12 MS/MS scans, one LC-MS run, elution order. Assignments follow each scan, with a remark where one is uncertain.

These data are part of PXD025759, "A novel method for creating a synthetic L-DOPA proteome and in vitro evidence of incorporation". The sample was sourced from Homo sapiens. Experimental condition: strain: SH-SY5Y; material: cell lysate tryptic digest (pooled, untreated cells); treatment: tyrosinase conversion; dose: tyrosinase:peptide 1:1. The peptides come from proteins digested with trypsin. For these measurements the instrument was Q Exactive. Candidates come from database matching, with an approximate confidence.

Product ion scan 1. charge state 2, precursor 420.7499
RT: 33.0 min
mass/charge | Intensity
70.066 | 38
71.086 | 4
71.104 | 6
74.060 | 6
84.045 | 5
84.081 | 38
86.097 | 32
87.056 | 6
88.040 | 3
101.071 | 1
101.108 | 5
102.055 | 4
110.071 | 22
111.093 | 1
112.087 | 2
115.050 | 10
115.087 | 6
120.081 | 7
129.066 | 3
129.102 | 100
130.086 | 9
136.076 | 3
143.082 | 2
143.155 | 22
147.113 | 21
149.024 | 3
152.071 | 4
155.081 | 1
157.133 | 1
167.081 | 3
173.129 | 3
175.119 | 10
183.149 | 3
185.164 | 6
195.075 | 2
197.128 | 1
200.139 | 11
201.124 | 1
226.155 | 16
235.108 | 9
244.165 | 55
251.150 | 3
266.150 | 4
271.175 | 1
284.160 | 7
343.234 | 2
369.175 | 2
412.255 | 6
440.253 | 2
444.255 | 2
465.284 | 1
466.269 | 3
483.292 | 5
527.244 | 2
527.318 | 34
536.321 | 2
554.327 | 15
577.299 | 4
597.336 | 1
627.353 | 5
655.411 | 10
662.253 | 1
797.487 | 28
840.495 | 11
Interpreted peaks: {"y1-H2O": 129.102, "y2": 244.165, "Imm-P": 70.066, "Imm-K-NH3": 84.081, "y5": 527.318, "y1": 147.113, "y2-H2O": 226.155, "parent": 840.495, "y6": 655.411, "b1": 115.050, "y1-NH3": 130.086, "internal-PSV": 284.160, "a1": 87.056, "y4-H2O": 412.255, "Imm-K": 101.108, "internal-PSV-H2O": 266.150, "y3": 343.234, "b6": 597.336}
First choice: (+43.01)-AAKPSVPK, strong
Modifications: carbamylation on the N-terminus
Protein: Histone H1.10 (H1-10, Q92522)
Species: Homo sapiens
Residues whose order the peaks leave open: P4-S5

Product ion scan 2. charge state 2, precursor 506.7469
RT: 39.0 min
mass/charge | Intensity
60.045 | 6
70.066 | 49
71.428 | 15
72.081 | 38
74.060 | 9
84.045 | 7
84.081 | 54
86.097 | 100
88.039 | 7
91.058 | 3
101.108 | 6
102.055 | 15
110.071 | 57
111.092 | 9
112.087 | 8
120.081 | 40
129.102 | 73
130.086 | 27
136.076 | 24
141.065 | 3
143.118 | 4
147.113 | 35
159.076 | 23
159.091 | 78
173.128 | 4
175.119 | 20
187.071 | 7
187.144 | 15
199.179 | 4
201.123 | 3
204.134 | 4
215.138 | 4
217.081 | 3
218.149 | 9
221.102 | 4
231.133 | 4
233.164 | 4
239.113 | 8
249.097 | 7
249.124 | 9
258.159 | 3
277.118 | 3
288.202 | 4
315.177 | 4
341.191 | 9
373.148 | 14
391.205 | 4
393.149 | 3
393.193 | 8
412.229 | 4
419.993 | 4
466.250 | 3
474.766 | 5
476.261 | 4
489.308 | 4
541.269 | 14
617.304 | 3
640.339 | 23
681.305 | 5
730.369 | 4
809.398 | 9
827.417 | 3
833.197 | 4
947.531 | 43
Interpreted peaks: {"Imm-W": 159.091, "y1-H2O": 129.102, "Imm-H": 110.071, "Imm-K-NH3": 84.081, "Imm-V": 72.081, "y1": 147.113, "y1-NH3": 130.086, "a2": 159.076, "y6": 640.339, "Imm-E": 102.055, "y5": 541.269, "b3": 373.148, "y7-NH3": 809.398, "y3": 341.191, "b2": 187.071, "a1": 88.039, "Imm-E-H2O": 84.045, "Imm-K": 101.108, "y2": 204.134, "y4": 412.229}
First choice: DAWVEAHGK, very strong
Modifications: none
Protein: Stress-70 protein, mitochondrial (HSPA9, P38646)
Species: Homo sapiens
Residues whose order the peaks leave open: D1-A2

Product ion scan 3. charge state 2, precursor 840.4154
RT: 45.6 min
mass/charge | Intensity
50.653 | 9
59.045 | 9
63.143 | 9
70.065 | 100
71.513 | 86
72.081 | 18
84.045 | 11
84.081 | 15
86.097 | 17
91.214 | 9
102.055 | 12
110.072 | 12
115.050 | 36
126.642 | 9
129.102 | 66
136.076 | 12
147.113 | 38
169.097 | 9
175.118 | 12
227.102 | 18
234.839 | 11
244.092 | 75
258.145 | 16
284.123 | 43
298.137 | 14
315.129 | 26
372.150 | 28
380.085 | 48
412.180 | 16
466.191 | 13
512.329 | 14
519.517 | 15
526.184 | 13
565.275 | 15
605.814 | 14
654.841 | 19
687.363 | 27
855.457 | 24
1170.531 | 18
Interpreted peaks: {"Imm-P": 70.065, "b2": 244.092, "y1-H2O": 129.102, "internal-GPE": 284.123, "y1": 147.113, "b1": 115.050, "b4": 372.150, "y6": 687.363, "b3": 315.129, "y8": 855.457, "y13++": 654.841, "Imm-V": 72.081, "internal-PE": 227.102, "internal-EK": 258.145, "Imm-K-NH3": 84.081, "internal-APE": 298.137, "Imm-E": 102.055, "Imm-E-H2O": 84.045, "internal-AP": 169.097}
First choice: (+43.01)-AEAGPEGVAPAPEGEKK, very weak

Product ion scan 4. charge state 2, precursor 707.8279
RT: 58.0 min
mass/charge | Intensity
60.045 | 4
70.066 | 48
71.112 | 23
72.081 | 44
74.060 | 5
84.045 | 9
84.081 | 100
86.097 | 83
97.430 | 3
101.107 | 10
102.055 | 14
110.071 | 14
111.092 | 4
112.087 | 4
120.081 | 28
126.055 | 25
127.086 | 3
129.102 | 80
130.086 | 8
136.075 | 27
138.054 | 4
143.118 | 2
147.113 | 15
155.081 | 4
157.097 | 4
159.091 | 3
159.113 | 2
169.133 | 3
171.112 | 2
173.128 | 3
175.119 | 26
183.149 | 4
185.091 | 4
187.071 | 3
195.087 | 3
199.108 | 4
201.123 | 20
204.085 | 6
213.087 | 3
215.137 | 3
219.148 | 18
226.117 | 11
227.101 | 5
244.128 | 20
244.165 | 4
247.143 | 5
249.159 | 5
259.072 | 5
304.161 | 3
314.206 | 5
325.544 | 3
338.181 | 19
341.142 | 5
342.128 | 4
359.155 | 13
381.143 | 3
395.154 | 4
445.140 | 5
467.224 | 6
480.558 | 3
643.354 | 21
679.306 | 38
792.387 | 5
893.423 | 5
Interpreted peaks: {"Imm-K-NH3": 84.081, "Imm-L/I": 86.097, "Imm-P": 70.066, "y5": 679.306, "Imm-Y": 136.075, "y1": 175.119, "b2": 244.128, "y2": 338.181, "Imm-E": 102.055, "b3": 359.155, "b2-H2O": 226.117, "a1": 101.107, "Imm-E-H2O": 84.045, "y3": 467.224, "b3-H2O": 341.142, "Imm-T": 74.060, "y6": 792.387, "b2-NH3": 227.101, "Imm-R-NH3": 112.087, "b3-NH3": 342.128}
First choice: KDDYTIPDEYR, very strong
Modifications: none
Protein: Matrin-3 (MATR3, P43243)
Species: Homo sapiens
Residues whose order the peaks leave open: K1-D2, Y4-T5, P7-D8

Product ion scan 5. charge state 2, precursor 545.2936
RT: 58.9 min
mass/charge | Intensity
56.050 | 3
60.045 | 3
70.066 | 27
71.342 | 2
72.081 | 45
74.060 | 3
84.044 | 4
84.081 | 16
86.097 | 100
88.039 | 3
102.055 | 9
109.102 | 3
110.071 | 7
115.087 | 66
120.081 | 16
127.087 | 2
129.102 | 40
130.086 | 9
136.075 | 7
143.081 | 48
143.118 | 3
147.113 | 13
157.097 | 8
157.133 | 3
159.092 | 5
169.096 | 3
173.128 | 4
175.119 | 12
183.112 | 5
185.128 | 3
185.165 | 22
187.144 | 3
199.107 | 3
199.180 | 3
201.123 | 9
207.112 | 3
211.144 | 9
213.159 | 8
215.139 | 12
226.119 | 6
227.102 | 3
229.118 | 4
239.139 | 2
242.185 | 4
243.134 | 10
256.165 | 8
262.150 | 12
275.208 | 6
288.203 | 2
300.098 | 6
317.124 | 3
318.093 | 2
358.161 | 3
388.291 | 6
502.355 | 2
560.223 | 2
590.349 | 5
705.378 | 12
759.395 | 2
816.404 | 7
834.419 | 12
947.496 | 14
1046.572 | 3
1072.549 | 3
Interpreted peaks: {"Imm-L/I": 86.097, "a1": 115.087, "b1": 143.081, "Imm-V": 72.081, "y1-H2O": 129.102, "Imm-K-NH3": 84.081, "y8": 947.496, "y1": 147.113, "y6": 705.378, "internal-LE-CO": 215.139, "y7": 834.419, "internal-LE": 243.134, "internal-DL-CO": 201.123, "Imm-E": 102.055, "y1-NH3": 130.086, "b2": 256.165, "y7-H2O": 816.404, "y2": 275.208, "y3": 388.291, "y5": 590.349, "internal-DL": 229.118, "Imm-E-H2O": 84.044, "internal-LK": 242.185, "Imm-S": 60.045, "Imm-D": 88.039, "internal-LED": 358.161, "internal-DSD": 318.093}
First choice: (+43.01)-VLEDSDLKK, strong
Modifications: carbamylation on the N-terminus
Protein: Endoplasmic reticulum chaperone BiP (HSPA5, P11021)
Species: Homo sapiens
Residues whose order the peaks leave open: S5-D6

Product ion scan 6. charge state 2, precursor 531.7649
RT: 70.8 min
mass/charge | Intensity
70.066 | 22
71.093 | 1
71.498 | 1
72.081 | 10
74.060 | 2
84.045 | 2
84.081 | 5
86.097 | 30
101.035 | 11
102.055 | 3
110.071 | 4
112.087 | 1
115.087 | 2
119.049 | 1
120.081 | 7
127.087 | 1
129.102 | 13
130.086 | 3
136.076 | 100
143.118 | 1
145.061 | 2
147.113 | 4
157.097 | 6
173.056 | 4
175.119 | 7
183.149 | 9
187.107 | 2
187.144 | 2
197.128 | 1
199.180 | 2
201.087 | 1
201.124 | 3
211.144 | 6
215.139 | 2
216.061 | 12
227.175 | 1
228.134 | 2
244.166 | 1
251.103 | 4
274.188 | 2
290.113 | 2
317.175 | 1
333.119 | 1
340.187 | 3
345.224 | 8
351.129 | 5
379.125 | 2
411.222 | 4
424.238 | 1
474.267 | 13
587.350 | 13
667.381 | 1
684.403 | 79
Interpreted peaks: {"Imm-Y": 136.076, "y6": 684.403, "Imm-L/I": 86.097, "Imm-P": 70.066, "y4": 474.267, "y5": 587.350, "b2": 216.061, "b1": 101.035, "Imm-V": 72.081, "internal-PL-CO": 183.149, "y3": 345.224, "y1": 175.119, "internal-PL": 211.144, "a3": 351.129, "internal-PLEA": 411.222, "internal-PLE": 340.187, "Imm-E": 102.055, "b3": 379.125, "y2": 274.188, "Imm-E-H2O": 84.045, "y7++": 424.238, "internal-EA": 201.087, "Imm-R-NH3": 112.087, "y6-NH3": 667.381}
First choice: (+43.01)-GDYPLEAVR, strong
Modifications: carbamylation on the N-terminus
Protein: Pyruvate kinase PKM (PKM, P14618)
Species: Homo sapiens
Residues whose order the peaks leave open: none

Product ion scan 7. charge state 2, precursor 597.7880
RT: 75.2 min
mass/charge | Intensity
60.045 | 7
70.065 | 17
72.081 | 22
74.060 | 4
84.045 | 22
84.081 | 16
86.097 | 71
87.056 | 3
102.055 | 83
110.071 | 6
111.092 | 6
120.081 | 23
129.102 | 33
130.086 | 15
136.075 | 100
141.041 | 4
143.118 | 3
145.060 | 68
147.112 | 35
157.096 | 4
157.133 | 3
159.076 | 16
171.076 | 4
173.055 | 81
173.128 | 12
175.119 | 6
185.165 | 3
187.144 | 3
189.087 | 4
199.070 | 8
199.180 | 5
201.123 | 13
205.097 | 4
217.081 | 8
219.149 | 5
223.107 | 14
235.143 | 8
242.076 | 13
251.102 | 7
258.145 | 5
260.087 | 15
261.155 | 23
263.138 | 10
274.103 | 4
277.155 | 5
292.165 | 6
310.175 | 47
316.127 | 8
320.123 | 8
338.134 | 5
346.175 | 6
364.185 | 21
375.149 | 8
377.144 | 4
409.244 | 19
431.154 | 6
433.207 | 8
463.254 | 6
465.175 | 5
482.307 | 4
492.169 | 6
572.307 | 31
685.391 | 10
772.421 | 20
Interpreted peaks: {"Imm-Y": 136.075, "Imm-E": 102.055, "b1": 173.055, "Imm-L/I": 86.097, "a1": 145.060, "y2": 310.175, "y1": 147.112, "y1-H2O": 129.102, "y4": 572.307, "Imm-V": 72.081, "Imm-E-H2O": 84.045, "internal-YSI": 364.185, "y6": 772.421, "y3": 409.244, "Imm-K-NH3": 84.081, "b2": 260.087, "y1-NH3": 130.086, "internal-SY-CO": 223.107, "b2-H2O": 242.076, "internal-SI": 201.123, "internal-SI-CO": 173.128, "y5": 685.391, "internal-YV": 263.138, "internal-SYS-H2O": 320.123, "internal-YV-CO": 235.143, "Imm-S": 60.045, "internal-SY": 251.102, "y2-H2O": 292.165, "internal-SIYV": 463.254, "b4-H2O": 492.169, "internal-YSI-H2O": 346.175, "internal-IY": 277.155, "internal-SYS": 338.134}
First choice: (+43.01)-ESYSIYVYK, strong
Modifications: carbamylation on the N-terminus
Residues whose order the peaks leave open: none

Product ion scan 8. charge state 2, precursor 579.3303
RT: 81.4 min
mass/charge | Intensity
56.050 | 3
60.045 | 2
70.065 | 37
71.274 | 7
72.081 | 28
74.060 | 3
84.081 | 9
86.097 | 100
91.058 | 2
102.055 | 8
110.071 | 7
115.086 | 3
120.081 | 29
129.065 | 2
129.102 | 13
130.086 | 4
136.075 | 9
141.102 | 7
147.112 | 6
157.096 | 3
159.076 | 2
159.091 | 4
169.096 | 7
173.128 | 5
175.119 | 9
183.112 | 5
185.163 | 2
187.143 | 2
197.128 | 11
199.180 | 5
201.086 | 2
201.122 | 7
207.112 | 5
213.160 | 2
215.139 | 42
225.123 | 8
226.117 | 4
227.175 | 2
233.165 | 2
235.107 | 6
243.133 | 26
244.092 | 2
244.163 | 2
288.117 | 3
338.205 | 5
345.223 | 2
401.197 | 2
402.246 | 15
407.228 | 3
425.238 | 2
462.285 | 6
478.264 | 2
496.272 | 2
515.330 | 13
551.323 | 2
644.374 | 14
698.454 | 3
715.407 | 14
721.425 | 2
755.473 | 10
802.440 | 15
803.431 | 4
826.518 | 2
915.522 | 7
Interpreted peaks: {"Imm-L/I": 86.097, "a2": 215.139, "b2": 243.133, "y8": 802.440, "y4": 402.246, "y7": 715.407, "y6": 644.374, "y5": 515.330, "y1": 175.119, "a1": 102.055, "b2-H2O": 225.123, "y9": 915.522, "internal-LS": 201.122, "internal-LS-CO": 173.128, "b3-H2O": 338.205, "internal-LL-CO": 199.180, "internal-LS-H2O": 183.112, "internal-SAE": 288.117, "b4-H2O": 425.238, "internal-SA": 159.076, "internal-LL": 227.175, "internal-AE": 201.086, "y3": 345.223, "b5-H2O": 496.272, "Imm-S": 60.045}
First choice: ELLSAELGGLR, very strong
Modifications: none
Protein: Nestin (NES, P48681)
Species: Homo sapiens
Residues whose order the peaks leave open: E1-L2, G9-L10

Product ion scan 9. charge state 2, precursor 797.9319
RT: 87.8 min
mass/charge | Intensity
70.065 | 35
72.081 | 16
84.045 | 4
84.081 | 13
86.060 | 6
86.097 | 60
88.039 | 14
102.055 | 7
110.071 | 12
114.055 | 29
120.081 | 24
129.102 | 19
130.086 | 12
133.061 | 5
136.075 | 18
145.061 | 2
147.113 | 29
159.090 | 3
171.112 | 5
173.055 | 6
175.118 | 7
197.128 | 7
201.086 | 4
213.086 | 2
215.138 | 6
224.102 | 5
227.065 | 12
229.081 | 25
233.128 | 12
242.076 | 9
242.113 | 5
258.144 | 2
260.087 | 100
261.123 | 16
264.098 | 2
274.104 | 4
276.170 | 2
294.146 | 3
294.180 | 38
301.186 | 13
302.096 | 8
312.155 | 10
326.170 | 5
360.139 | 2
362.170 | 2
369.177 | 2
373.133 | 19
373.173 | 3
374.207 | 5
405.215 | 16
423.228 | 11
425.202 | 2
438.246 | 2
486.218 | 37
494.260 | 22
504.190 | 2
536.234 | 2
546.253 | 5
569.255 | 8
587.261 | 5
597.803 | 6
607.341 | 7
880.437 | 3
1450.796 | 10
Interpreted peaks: none made
First choice: none found

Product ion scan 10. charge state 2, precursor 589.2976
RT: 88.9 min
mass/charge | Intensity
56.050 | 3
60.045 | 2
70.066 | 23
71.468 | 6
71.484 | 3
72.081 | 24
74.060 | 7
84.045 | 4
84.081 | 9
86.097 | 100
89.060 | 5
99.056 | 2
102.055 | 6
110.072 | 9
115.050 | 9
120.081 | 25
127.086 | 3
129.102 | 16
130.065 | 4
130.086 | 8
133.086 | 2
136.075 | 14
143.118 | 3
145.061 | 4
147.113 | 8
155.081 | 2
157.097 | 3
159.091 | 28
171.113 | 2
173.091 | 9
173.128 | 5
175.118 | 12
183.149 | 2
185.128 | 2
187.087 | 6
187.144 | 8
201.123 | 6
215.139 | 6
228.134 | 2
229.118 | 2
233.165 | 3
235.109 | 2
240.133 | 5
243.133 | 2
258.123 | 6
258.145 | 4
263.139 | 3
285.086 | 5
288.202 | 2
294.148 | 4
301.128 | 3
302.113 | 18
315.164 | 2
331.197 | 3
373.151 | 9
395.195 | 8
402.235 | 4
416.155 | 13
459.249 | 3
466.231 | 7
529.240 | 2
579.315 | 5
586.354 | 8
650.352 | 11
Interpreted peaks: none made
First choice: unidentified

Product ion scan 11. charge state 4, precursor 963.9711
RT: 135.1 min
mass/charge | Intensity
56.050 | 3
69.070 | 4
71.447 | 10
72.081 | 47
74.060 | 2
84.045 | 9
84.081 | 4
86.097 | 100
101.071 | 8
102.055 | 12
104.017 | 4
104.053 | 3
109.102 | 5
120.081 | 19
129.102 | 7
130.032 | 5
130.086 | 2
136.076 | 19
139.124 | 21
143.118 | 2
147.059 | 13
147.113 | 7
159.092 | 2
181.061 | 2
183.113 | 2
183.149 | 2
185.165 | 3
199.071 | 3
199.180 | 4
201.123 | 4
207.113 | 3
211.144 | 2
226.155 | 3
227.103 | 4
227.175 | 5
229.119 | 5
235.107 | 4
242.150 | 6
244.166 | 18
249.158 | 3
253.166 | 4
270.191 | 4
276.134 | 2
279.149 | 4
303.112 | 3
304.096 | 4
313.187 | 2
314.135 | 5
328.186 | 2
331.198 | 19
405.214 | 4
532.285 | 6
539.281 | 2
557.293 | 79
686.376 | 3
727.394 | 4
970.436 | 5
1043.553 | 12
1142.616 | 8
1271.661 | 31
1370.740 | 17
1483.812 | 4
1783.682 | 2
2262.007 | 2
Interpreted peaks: {"Imm-L/I": 86.097, "y5": 557.293, "Imm-V": 72.081, "b11": 1271.661, "Imm-Y": 136.076, "Imm-F": 120.081, "y3": 331.198, "y2": 244.166, "b12": 1370.740, "b9": 1043.553, "Imm-E": 102.055, "Imm-E-H2O": 84.045, "b10": 1142.616, "Imm-Q": 101.071, "y1": 147.113, "y1-H2O": 129.102, "internal-LQ": 242.150, "internal-PES": 314.135, "internal-EV": 229.119, "internal-IL": 227.175, "internal-IL-CO": 199.180, "Imm-K-NH3": 84.081, "y7": 727.394, "internal-PE": 227.103, "b2-NH3": 253.166, "internal-C(+71.04)E": 304.096, "y5++": 279.149, "b2": 270.191, "b13": 1483.812, "internal-EV-CO": 201.123, "internal-LQY": 405.214, "y2-H2O": 226.155, "internal-C(+71.04)Q": 303.112, "y5-H2O": 539.281, "internal-PL": 211.144, "internal-PL-CO": 183.149, "y3-H2O": 313.187, "internal-VEV": 328.186, "y1++": 74.060, "y1-NH3": 130.086}
First choice: IRPLGFTEEVEVILQYIC(+71.04)EC(+71.04)EC(+71.04)QSEGIPESPK via the M+1 peak, strong
Modifications: propionamide on C18, propionamide on C20 and propionamide on C22
Protein: Integrin beta-1 (ITGB1, P05556)
Species: Homo sapiens
Residues whose order the peaks leave open: I1-R2, P3-E9, L14-E25, G26-I27, P28-E29

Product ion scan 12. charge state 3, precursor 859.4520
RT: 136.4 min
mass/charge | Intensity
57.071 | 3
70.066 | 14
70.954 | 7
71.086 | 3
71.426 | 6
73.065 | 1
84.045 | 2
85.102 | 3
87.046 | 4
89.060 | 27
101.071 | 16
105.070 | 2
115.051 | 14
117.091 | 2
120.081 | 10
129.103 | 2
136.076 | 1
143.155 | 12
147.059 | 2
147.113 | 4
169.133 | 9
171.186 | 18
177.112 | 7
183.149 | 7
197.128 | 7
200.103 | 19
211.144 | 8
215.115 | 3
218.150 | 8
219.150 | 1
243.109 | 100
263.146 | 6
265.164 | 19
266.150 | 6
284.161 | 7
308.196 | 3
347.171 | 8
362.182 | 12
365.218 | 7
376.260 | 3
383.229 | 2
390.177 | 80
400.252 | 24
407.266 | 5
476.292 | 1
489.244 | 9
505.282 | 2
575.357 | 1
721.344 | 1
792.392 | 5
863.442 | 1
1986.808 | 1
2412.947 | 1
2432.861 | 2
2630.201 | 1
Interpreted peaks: {"b2": 243.109, "b3": 390.177, "Imm-Q": 101.071, "b1": 115.051, "Imm-P": 70.066, "a3": 362.182, "Imm-F": 120.081, "b4": 489.244, "internal-VP-CO": 169.133, "internal-PL": 211.144, "y2": 218.150, "internal-PVS": 284.161, "internal-VP": 197.128, "internal-PL-CO": 183.149, "internal-PVS-H2O": 266.150, "y7": 792.392, "internal-VPLP": 407.266, "y1": 147.113, "internal-PLP": 308.196, "a2": 215.115, "y1-H2O": 129.103, "internal-PVSV": 383.229, "Imm-E-H2O": 84.045, "y4": 505.282, "y6": 721.344, "y8": 863.442}
First choice: (+43.01)-AQFVPLPVSVSVEFAVAATDC(+71.04)IAK, weak